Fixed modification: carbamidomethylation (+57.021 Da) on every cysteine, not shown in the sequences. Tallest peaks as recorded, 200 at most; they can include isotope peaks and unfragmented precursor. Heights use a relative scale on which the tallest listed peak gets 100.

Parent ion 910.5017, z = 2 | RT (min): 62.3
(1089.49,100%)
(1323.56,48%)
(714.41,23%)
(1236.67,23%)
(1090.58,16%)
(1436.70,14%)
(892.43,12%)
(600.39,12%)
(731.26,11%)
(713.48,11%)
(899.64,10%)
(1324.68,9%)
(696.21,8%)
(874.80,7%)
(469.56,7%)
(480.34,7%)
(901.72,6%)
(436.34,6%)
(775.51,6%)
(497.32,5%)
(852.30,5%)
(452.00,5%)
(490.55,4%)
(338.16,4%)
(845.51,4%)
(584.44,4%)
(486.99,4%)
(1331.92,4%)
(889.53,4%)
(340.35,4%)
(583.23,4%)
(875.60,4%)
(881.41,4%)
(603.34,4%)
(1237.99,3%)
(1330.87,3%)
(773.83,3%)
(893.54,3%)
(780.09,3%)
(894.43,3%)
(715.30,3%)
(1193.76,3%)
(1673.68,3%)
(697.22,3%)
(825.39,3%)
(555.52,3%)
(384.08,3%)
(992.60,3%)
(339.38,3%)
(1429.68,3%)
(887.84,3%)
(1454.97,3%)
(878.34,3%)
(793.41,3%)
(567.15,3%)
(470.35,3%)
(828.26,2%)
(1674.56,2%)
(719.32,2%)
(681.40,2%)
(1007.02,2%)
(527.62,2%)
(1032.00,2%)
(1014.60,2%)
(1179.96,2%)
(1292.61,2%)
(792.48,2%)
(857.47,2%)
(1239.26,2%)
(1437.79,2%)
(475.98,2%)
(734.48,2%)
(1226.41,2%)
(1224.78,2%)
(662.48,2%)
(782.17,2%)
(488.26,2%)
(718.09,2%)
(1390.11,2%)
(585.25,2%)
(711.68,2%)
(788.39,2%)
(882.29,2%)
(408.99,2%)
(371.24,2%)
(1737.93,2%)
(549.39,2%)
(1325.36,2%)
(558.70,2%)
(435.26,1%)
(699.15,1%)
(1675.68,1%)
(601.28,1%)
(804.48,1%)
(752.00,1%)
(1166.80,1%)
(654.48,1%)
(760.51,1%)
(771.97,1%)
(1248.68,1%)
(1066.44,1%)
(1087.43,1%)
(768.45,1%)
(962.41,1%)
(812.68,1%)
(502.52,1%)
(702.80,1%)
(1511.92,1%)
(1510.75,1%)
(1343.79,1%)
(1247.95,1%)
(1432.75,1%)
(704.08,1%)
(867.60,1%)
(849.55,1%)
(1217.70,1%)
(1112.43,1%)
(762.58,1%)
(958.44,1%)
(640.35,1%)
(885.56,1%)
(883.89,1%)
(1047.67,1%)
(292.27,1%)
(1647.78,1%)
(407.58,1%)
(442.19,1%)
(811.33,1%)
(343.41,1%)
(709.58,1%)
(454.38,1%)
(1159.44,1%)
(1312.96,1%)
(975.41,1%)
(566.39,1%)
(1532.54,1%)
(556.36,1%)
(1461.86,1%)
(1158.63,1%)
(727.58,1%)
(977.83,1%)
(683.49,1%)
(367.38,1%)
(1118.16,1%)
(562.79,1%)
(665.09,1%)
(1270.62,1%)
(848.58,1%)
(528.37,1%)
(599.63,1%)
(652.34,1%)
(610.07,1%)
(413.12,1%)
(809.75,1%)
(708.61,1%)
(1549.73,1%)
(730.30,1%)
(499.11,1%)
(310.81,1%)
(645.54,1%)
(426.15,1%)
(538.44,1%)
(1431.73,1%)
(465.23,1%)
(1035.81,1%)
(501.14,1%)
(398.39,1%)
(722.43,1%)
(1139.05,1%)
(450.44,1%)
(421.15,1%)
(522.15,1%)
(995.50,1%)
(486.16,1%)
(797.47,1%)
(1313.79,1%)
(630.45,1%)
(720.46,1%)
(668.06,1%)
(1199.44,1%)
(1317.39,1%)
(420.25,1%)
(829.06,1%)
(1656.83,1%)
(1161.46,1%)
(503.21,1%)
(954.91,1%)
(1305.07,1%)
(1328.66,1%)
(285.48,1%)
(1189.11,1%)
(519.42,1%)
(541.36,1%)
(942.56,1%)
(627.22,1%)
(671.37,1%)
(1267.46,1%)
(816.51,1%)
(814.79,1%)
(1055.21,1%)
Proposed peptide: GNVLISFPFGNAITELK - very strong, 99%
Modified residues: none
Share of listed intensity explained: 50%
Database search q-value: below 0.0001
Neutral mass: 1818.989 Da
Assignments: b4 = 384.08, b5-NH3 = 480.34, b5 = 497.32, b6-NH3 = 567.15, b6 = 584.44, b6 isotope = 585.25, y5 = 603.34, b7-H2O = 713.48, b7-NH3 = 714.41, b7-NH3 isotope = 715.30, b7 = 731.26, y14^2 = 775.51, y8 = 845.51, y9 = 992.60, b10-H2O = 1014.60, y10 = 1089.49, y10 isotope = 1090.58, y11 = 1236.67, y12 = 1323.56, y12 isotope = 1324.68, b13 = 1330.87, y13 = 1436.70, y13 isotope = 1437.79, b16 = 1673.68, b16 isotope = 1674.56

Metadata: Organism(s): Verticillium longisporum. Recorded for this sample: strain: Vl43; material: culture supernatant (exoproteome); medium: simulated xylem medium; time: 4 days in test medium after 4 days pre-culture. Digestion protease: trypsin. Measured on LTQ Orbitrap Velos (CID). Fragment masses are of low resolution, good to about 0.5 m/z.